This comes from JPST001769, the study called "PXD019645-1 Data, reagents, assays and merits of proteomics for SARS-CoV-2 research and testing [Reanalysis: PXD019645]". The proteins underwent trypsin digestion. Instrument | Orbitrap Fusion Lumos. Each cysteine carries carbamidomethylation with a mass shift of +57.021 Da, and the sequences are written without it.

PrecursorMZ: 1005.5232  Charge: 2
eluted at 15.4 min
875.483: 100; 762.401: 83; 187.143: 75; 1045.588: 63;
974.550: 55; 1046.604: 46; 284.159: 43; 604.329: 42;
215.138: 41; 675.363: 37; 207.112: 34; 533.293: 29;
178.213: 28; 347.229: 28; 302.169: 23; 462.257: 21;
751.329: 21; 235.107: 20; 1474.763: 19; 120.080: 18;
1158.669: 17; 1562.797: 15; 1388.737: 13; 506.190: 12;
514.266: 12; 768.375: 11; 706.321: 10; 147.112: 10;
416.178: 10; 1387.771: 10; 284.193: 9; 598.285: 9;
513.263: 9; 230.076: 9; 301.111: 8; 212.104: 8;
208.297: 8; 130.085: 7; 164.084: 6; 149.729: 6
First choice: TLSFSSDNIAVLSAAADSIK
Estimated probability: 0.99
Modifications: none
Chemical formula: C87H144N22O32
Theoretical neutral mass: 2009.0317 Da
Precursor error: +0.1 ppm
Share of listed intensity explained: 76%
Bond coverage: 14 of 19
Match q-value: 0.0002
Precursor neutral mass: 2009.032 Da
Order not fixed by the main ion series: T1-L2, F4-S5, S6-N8, S18-I19
Peak assignments:
* 875.48 = y9
* 762.40 = y8
* 187.14 = a2
* 1045.59 = y11
* 974.55 = y10
* 284.16 = b3-H2O
* 604.33 = y6
* 215.14 = b2
* 675.36 = y7
* 207.11 = internal-SF-CO
* 533.29 = y5
* 347.23 = y3
* 302.17 = b3
* 462.26 = y4
* 235.11 = internal-SF
* 1474.76 = y15
* 120.08 = imm. F
* 1158.67 = y12
* 147.11 = y1
* 230.08 = internal-DN
* 130.09 = y1-NH3